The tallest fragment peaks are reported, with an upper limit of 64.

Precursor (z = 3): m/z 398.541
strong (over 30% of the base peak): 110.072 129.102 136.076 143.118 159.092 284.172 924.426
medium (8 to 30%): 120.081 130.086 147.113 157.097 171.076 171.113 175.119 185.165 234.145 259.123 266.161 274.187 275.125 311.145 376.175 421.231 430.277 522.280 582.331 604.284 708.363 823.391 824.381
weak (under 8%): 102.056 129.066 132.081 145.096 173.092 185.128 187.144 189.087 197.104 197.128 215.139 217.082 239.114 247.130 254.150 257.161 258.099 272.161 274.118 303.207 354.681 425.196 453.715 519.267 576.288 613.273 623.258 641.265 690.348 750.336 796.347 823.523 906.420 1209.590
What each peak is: 147.11 y1, 284.17 y2, 421.23 y3, 522.28 y4, 708.36 y5, 354.68 y5^2, 823.39 y6, 924.43 y7, 519.27 y8^2, 157.10 b2, 130.09 y1-NH3, 266.16 y2-H2O, 690.35 y5-H2O, 906.42 y7-H2O, 453.72 y7-H2O^2, 129.10 a2, 143.12 int GL-CO, 171.11 int GL, 187.14 int LT-CO, 189.09 int TD-CO, 197.13 int LT-H2O, 215.14 int LT, 217.08 int TD, 239.11 int TH, 247.13 int HH-CO, 254.15 int GLT-H2O, 272.16 int GLT, 275.13 int HH, 376.18 int THH, 425.20 int WTH, 110.07 imm(H), 159.09 imm(W)
Proposed peptides:
#1 VGLTDWTHHK, probability 90%
#2 VGLSEWTHHK, probability 5%
Modifications: none
Share of listed intensity explained: 70%
From protein: ABC transporter ATP-binding protein (TPE_1914, S6A0V6)
Neutral mass: 1192.601 Da
Order taken from the database: V1-G2

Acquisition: Recorded for this sample: organism: Treponema pedis; material: cell pellet. Peptides were produced with trypsin as the protease. Instrument: Q Exactive.